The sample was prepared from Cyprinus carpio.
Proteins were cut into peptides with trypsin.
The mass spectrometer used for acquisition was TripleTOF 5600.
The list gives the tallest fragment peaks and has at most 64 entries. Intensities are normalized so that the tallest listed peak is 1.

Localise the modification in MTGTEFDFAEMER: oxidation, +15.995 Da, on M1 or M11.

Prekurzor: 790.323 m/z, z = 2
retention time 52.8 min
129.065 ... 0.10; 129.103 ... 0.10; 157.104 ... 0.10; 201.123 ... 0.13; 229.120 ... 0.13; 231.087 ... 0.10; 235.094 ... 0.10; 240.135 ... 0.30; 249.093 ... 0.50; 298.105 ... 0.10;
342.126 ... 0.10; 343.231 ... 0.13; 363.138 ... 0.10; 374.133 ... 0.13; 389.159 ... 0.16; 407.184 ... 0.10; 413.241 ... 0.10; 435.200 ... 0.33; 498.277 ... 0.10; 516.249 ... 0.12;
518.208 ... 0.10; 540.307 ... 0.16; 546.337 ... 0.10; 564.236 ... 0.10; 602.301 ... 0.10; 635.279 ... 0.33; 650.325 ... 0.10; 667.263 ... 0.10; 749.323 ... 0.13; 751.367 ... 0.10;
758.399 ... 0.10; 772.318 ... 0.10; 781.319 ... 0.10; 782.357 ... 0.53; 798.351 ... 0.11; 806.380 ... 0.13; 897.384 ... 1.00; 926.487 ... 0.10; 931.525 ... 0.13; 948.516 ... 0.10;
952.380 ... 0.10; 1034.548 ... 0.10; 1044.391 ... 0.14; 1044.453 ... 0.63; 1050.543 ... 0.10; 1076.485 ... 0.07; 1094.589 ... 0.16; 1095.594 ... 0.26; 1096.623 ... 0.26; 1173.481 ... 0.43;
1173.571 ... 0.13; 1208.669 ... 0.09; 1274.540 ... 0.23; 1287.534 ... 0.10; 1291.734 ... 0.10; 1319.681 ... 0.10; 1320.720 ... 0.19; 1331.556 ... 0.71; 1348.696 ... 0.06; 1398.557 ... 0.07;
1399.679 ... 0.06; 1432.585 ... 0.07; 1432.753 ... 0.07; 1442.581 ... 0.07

M[Oxidation]TGTEFDFAEMER, modified at M1. There is a fit between y7 at 897.384, y8 at 1044.453 and y11 at 1331.556 and M1, and none between y7 at 897.384, y8 at 1044.453 and y11 at 1331.556 and M11.

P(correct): 0.99
Peak identities:
| m/z | ion |
|---|---|
| 897.384 | y7 |
| 1331.556 | y11 |
| 1044.453 | y8 |
| 782.357 | y6 |
| 249.093 | b2 |
| 1173.481 | y9 |
| 435.200 | y3 |
| 635.279 | y5 |
| 1274.540 | y10 |
| 781.319 | precursor-H2O++ |
| 564.236 | y4 |
| 1432.585 | y12 |